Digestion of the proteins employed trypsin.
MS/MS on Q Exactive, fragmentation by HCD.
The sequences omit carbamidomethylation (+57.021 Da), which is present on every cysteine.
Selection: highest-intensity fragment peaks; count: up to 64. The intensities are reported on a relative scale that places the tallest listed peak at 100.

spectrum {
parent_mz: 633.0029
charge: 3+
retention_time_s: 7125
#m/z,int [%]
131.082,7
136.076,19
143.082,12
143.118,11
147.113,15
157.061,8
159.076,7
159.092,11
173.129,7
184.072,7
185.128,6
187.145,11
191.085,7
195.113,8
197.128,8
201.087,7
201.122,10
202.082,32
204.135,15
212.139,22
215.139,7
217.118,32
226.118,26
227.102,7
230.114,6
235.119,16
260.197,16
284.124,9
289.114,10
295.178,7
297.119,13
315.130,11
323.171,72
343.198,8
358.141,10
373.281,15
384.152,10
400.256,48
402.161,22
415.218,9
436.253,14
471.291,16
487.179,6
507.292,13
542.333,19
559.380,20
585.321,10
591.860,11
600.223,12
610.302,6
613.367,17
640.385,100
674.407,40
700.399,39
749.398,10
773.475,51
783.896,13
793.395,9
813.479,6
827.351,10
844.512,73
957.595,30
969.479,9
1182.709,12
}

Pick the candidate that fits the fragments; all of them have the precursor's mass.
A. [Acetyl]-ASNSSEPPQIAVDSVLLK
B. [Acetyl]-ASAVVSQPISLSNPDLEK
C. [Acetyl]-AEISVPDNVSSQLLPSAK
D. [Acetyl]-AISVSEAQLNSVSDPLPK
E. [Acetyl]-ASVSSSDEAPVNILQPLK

Option A: [Acetyl]-ASNSSEPPQIAVDSVLLK. Per candidate, the matched b and y ions number 15 for A, 2 for B, 1 for C, 1 for D and 3 for E.

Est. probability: 0.99
Fragment matches:
- 147.113: y1
- 184.072: internal SN-H2O
- 185.128: internal IA
- 187.145: y3 2+
- 195.113: internal PP
- 201.087: b2
- 202.082: internal SN
- 226.118: internal PQ
- 227.102: internal EP
- 260.197: y2
- 289.114: internal SNS
- 297.119: b3-H2O
- 315.130: b3
- 323.171: internal PPQ
- 373.281: y3
- 384.152: b4-H2O
- 402.161: b4
- 415.218: internal DSVL
- 436.253: internal PPQI
- 507.292: internal PPQIA
- 559.380: y5
- 591.860: y11 2+
- 600.223: b6-H2O
- 640.385: y12 2+
- 674.407: y6
- 773.475: y7
- 844.512: y8
- 957.595: y9
- 1182.709: y11